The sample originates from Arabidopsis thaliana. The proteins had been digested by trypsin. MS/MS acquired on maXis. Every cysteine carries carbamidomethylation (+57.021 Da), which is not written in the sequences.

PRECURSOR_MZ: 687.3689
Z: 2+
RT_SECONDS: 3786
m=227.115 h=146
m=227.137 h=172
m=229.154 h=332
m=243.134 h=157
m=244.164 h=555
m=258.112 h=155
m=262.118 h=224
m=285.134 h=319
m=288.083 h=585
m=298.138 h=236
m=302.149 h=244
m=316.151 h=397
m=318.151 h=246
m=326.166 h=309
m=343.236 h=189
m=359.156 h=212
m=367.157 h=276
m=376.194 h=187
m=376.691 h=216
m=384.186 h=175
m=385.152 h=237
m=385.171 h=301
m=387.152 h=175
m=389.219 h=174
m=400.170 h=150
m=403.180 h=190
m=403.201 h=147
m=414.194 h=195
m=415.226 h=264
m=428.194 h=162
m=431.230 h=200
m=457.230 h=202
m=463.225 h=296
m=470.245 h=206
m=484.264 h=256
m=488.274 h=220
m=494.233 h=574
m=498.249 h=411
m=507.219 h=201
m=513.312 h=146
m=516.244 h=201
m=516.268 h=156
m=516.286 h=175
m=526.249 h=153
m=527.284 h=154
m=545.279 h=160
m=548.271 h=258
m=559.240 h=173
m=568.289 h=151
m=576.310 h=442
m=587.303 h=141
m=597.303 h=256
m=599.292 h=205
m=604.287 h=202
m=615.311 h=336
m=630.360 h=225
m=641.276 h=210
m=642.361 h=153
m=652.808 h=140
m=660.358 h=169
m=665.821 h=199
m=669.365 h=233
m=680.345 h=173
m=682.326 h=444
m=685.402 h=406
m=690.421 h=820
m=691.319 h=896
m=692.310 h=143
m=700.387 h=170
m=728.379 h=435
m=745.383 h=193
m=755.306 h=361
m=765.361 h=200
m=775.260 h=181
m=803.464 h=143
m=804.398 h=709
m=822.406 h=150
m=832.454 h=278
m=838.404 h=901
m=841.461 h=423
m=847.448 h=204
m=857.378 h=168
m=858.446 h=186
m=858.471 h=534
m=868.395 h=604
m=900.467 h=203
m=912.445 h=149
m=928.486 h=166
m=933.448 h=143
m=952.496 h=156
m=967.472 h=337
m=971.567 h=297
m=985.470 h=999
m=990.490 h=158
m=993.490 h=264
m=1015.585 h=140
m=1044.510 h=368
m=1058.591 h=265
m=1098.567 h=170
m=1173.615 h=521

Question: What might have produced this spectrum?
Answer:
  SIDSLIDWTVPK (prob. 99%)

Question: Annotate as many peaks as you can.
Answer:
ion	m/z
y2	244.164
y7	858.471
y10	1173.615
y7-NH3	841.461
b5-H2O	498.249
b3	316.151
b4-H2O	385.171
y8	971.567
y9	1058.591
b3-H2O	298.138
y5	630.360
a5	488.274
y6	745.383
b4	403.180
y3	343.236
y2-NH3	227.137
b5	516.268
b8-H2O	912.445
y10 2+	587.303

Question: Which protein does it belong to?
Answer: Probable acyl-activating enzyme 5, peroxisomal (AAE5, Q9FFE6), residues 214 to 225; it is shared, with other genes numbering 3.

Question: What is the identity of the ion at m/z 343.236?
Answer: m/z 343.236, ion y3, the last 3 residues (VPK), charge 1+.

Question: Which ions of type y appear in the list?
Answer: y2, y3, y5, y6, y7, y8, y9 and y10.